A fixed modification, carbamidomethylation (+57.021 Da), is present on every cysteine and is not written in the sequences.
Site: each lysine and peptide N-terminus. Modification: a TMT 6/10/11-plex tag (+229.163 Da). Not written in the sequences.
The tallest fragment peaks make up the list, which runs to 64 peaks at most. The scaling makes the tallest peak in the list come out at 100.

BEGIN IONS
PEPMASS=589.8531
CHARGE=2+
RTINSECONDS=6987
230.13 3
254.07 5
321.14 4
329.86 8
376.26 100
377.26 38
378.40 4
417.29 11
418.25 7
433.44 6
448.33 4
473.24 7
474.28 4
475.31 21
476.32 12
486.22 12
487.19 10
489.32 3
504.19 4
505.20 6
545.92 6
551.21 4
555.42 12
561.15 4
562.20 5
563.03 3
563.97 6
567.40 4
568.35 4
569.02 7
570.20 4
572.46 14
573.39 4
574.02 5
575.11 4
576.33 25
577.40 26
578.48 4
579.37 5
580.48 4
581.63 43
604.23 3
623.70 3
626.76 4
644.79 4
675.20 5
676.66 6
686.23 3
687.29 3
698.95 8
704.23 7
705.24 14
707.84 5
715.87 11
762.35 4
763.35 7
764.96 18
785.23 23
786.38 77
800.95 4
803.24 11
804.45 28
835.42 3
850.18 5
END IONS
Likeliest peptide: GMGTVQK, 0.60
Peak identities: 376.26 is y1 | 418.25 is b2 | 475.31 is b3 | 576.33 is b4 | 786.38 is b6-NH3

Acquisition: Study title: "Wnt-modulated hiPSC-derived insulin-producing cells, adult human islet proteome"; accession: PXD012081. The analysed material came from Homo sapiens. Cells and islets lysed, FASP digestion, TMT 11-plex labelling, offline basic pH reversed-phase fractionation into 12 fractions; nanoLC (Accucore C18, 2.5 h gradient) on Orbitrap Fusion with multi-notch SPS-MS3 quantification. Experimental condition: run type: fraction series; material: hiPSC-derived pancreatic endocrine cells and adult pancreatic islets (mixed in TMT pool); extract: basic pH reversed-phase peptide fraction. Peptides were produced with trypsin as the protease. For these measurements the instrument was Orbitrap Fusion and fragmentation was done by CID. MS2 resolution: low (0.5 m/z tolerance).